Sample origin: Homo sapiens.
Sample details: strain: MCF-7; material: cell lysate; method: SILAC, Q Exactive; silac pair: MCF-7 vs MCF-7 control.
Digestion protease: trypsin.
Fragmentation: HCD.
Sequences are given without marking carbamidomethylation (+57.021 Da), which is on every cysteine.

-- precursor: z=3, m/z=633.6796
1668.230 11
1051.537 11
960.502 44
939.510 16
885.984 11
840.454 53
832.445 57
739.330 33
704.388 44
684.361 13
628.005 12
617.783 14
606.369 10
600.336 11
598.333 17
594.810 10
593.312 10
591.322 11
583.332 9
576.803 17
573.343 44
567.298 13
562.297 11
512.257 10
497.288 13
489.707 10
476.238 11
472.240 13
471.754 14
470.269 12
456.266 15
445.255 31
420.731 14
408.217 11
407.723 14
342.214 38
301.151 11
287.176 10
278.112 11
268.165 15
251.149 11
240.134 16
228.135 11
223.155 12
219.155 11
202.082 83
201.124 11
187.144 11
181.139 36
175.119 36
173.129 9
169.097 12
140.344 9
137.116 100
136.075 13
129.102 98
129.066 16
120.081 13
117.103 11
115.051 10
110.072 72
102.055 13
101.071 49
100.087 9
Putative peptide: RKPDTIEVQQMKAQAR
Estimated confidence: high, 98%
Mods: none; Explained intensity: 35%; Cleavages seen: 10 of 15
Fragment annotation:
832.445 → y7+
840.454 → b7+
101.071 → Q immonium
704.388 → y6+
960.502 → y8+
573.343 → y5+
175.119 → y1+
445.255 → y4+
598.333 → b5+
939.510 → b8+
420.731 → b7++
472.240 → y8-NH3++
497.288 → b4+
102.055 → E immonium
628.005 → precursor-NH3+++
470.269 → b8++
408.217 → y7-NH3++
287.176 → y5++
594.810 → y10++